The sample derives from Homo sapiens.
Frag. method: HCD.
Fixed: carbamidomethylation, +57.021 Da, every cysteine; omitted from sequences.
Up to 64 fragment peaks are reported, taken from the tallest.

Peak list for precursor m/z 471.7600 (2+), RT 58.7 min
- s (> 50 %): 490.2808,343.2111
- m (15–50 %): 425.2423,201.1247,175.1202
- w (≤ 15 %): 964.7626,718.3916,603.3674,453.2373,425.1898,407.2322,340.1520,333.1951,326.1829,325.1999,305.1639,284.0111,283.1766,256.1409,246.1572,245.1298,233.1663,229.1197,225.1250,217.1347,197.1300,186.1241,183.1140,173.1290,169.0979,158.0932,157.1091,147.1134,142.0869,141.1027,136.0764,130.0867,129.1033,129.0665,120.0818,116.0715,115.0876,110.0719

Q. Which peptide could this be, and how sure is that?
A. (pyro)-QLDIFPAR
P(correct): 0.99

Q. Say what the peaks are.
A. 175.12: y1, 246.16: y2, 343.21: y3, 490.28: y4, 603.37: y5, 718.39: y6, 225.13: b2, 340.15: b3, 453.24: b4, 157.11: y1-H2O, 158.09: y1-NH3, 325.20: y3-H2O, 326.18: y3-NH3, 197.13: a2, 425.24: a4, 141.10: internal-PA-CO, 169.10: internal-PA, 201.12: internal-LD-CO, 217.13: internal-FP-CO, 229.12: internal-LD, 245.13: internal-FP, 120.08: imm(F)

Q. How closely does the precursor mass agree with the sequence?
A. The m/z calculates to 471.7558, so the error is +8.9 ppm.

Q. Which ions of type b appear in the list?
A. b2, b3 and b4.

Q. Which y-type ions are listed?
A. y1, y2, y3, y4, y5 and y6.